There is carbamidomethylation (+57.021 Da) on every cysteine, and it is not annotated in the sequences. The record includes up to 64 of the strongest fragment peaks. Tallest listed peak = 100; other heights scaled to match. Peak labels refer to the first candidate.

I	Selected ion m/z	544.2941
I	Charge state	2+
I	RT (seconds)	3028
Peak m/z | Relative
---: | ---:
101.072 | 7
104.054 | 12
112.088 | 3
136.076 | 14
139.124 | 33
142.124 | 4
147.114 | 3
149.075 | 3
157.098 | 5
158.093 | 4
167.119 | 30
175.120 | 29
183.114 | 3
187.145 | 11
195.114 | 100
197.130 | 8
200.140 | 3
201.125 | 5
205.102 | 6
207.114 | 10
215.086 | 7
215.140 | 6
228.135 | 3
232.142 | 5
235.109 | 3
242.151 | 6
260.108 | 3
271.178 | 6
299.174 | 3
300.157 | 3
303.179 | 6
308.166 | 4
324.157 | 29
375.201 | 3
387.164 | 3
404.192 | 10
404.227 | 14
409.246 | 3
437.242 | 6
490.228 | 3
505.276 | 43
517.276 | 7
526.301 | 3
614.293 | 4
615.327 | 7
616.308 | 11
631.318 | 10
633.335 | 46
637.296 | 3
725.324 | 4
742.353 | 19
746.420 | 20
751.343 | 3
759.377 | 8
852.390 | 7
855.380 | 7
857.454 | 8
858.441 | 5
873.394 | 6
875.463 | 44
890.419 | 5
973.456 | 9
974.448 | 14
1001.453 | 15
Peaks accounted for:
  175.120 y1
  232.142 y2
  303.179 y3
  404.227 y4
  505.276 y5
  633.335 y6
  746.420 y7
  875.463 y8
  158.093 y1-NH3
  615.327 y6-H2O
  616.308 y6-NH3
  308.166 y6-H2O(2+)
  857.454 y8-H2O
  858.441 y8-NH3
  195.114 b2-H2O
  324.157 b3-H2O
  437.242 b4-H2O
  242.151 LQ internal
  300.157 GEL internal
  101.072 imm Q
  112.088 imm R-NH3
Sequences that fit:
1) [+42.0106]-LGELQTTAGR - 99%
Chemical formula: C45H78N14O17
Theoretical neutral mass: 1086.5669 Da
Bonds covered: 8 of 9
Neutral mass: 1086.574 Da
Order not fixed by the main ion series: L1-G2

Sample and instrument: Derived from Homo sapiens. Conditions of this sample: material: saliva; clinical group: healthy; fraction: 8. Digestion: trypsin. Fragmentation by HCD.